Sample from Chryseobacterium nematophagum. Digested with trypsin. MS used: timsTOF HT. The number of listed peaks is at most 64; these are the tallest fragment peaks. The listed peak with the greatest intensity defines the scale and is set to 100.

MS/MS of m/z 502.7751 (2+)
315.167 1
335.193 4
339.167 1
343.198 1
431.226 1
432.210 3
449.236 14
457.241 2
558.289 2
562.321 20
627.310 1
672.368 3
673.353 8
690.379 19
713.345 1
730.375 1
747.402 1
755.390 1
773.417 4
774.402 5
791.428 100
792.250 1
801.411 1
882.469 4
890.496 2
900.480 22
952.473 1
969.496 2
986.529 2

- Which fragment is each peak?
  315.167: b3; 335.193: y3; 343.198: internal TQI; 431.226: y4-H2O; 432.210: y4-NH3; 449.236: y4; 457.241: internal TQIN; 562.321: y5; 672.368: y6-H2O; 673.353: y6-NH3; 690.379: y6; 773.417: y7-H2O; 774.402: y7-NH3; 791.428: y7; 890.496: y8

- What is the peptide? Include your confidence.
  NVTQINTSK (confidence 0.99)

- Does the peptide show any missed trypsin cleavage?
  It has none.